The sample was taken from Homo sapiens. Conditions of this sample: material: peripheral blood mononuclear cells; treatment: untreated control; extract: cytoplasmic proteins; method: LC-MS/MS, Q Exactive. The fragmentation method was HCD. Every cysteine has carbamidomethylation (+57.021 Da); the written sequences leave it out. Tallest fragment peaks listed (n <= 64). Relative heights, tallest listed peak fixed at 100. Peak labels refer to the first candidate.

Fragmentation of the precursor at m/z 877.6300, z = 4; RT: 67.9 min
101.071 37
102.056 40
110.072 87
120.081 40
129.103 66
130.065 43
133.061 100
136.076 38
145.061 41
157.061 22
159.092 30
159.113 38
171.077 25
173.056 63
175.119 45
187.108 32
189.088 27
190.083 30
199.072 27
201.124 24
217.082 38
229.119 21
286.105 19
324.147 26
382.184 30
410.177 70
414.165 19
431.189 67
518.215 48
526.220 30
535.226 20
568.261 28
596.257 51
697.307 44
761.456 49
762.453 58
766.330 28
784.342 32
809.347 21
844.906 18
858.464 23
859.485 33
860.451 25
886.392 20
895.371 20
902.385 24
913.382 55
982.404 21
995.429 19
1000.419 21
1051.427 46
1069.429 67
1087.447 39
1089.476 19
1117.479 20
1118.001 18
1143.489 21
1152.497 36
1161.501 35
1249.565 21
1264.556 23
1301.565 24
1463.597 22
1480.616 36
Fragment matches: 133.061 y1, 190.083 y2, 431.189 y5, 518.215 y6, 886.392 y9, 1264.556 y13, 1480.616 y15, 809.347 y16 2+, 902.385 y17 2+, 1117.479 y22 2+, 145.061 b2, 410.177 b5, 596.257 b6, 697.307 b7, 784.342 b8, 913.382 b9, 1000.419 b10, 1087.447 b11, 173.056 y2-NH3, 414.165 y5-NH3, 1463.597 y15-NH3, 1152.497 y23-NH3 2+, 766.330 b8-H2O, 895.371 b9-H2O, 982.404 b10-H2O, 1069.429 b11-H2O, 535.226 b11-H2O 2+, 382.184 a5, 568.261 a6, 159.113 SV-CO internal, 171.077 TS-H2O internal, 187.108 SV internal, 189.088 TS internal, 199.072 SE-H2O internal, 217.082 SE internal, 324.147 HW internal, 101.071 Q immonium, 102.056 E immonium, 110.072 H immonium, 120.081 F immonium, 159.092 W immonium
Proposed peptides:
  GSAGHWTSESSVSGSTGQWHSESGSFRPDSPGSGN picked at isotope +1 (prob. 0.90)
Formula: C145H208N46O57
Backbone bonds with an ion: 18 of 34
From protein: Fibrinogen alpha chain (FGA, P02671)
Position in protein: 368-402
Species: Homo sapiens
Order not shown by the fragments: G1-S2, A3-H5, V12-S13, G14-Q18, S21-E22, S23-F26, R27-D29, P31-S33